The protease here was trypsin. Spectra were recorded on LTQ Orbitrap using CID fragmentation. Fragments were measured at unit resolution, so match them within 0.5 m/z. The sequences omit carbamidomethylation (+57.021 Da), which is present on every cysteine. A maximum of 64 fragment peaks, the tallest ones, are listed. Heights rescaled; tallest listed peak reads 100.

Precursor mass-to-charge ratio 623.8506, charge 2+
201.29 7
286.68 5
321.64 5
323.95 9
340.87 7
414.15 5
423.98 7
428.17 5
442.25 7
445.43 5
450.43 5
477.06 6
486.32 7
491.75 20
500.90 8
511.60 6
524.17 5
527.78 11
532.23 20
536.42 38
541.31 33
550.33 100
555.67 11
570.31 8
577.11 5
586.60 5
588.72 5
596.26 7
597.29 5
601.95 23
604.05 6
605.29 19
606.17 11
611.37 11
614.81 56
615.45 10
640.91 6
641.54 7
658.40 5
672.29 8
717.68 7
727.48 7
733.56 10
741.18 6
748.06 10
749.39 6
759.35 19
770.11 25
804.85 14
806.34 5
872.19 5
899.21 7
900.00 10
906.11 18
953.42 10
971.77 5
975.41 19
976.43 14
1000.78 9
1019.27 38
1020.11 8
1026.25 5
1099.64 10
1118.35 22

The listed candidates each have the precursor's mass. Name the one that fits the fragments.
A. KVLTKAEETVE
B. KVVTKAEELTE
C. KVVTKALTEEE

Option A: KVLTKAEETVE.

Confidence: 99%
Annotation: 477.06 = y4 | 906.11 = y8 | 1019.27 = y9 | 1118.35 = y10 | 340.87 = b3 | 442.25 = b4 | 570.31 = b5 | 770.11 = b7 | 899.21 = b8 | 1099.64 = b10 | 550.33 = b10(2+) | 323.95 = b3-17 | 423.98 = b4-18 | 541.31 = b10-18(2+) | 414.15 = a4 | 614.81 = p-18(2+) | 615.45 = p-17(2+) | 1020.11 = y9+i